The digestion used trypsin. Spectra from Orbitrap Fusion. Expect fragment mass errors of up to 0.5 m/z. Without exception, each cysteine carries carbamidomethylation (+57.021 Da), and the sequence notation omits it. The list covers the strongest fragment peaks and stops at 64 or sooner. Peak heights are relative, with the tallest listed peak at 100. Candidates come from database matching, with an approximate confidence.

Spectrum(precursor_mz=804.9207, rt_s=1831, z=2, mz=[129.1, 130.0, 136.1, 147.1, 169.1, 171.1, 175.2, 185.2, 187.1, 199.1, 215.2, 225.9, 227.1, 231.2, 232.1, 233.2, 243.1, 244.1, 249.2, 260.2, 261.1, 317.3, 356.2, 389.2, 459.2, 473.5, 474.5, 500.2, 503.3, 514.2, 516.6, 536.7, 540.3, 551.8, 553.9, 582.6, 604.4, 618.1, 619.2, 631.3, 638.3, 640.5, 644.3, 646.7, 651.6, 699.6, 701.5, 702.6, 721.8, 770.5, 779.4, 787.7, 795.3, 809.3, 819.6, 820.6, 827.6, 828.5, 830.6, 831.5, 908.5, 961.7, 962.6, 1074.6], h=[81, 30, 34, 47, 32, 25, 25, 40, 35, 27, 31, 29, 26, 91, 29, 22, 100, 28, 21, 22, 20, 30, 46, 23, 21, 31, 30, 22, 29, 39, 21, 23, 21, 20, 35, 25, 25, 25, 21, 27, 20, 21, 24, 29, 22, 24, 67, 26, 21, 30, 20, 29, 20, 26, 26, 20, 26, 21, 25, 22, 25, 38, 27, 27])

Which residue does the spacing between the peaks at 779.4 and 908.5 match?
The step is 129.1; glutamate (E) has residue mass 129.0 and matches it.

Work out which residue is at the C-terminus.
Lysine, written K.

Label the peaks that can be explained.
y1-H2O at 129.1, imm. Y at 136.1, y1 at 147.1, a2 at 215.2, b2 at 243.1, y2 at 260.2, y3 at 317.3, b3-NH3 at 389.2, y6 at 604.4, b5-NH3 at 631.3, y7 at 701.5, y7 13C at 702.6, b6 at 779.4, y8 at 830.6, b7 at 908.5, y9 at 961.7, y9 13C at 962.6, y10 at 1074.6

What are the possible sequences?
KNYEIMEPSSIGLK
Conf.: secure

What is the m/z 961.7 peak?
Identity of m/z 961.7: y9 - the last 9 residues (MEPSSIGLK), charge 1+.

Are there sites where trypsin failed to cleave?
Missed cleavages: 1; C-terminal to K1.

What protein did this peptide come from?
2-isopropylmalate synthase (leuA, Q9ZEY8), residues 309 to 322.

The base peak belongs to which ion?
The peak at m/z 243.1 comes from b2, that is, the first 2 residues (KN), charge 1+.